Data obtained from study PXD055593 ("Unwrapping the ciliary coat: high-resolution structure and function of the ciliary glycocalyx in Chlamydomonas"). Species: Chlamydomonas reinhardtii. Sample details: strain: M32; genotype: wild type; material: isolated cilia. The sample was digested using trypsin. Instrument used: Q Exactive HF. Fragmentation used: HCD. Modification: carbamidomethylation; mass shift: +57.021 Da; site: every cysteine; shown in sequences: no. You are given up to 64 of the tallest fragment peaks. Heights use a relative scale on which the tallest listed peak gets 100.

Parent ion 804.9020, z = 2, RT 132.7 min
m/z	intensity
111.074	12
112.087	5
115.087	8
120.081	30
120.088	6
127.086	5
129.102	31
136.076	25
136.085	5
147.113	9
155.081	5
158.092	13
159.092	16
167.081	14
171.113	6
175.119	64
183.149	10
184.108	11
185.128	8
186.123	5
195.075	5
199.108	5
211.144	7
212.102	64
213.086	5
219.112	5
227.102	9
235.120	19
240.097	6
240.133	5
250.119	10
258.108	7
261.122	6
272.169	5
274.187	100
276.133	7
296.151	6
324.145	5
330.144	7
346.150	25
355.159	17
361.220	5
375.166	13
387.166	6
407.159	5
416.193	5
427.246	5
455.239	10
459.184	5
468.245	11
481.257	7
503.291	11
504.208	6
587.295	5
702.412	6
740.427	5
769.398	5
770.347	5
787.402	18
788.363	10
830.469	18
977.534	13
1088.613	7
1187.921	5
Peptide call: PNYEQFGALTVDVR
Conf.: 99%
Modified residues: none
Precursor mass error: -3.1 ppm
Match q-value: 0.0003
Neutral mass: 1607.789 Da
Termini: one end was not made by the enzyme
Order not shown by the fragments: P1-N2, G7-A8, L9-D12
Assigned peaks: {"112.087": "immonium R-NH3", "120.081": "immonium F", "136.076": "immonium Y", "158.092": "y1-NH3", "175.119": "y1", "184.108": "a2", "185.128": "internal AL", "195.075": "b2-NH3", "212.102": "b2", "240.097": "internal EQ-H2O", "258.108": "internal EQ", "274.187": "y2", "276.133": "internal QF", "375.166": "b3", "504.208": "b4", "702.412": "y6", "830.469": "y8", "977.534": "y9"}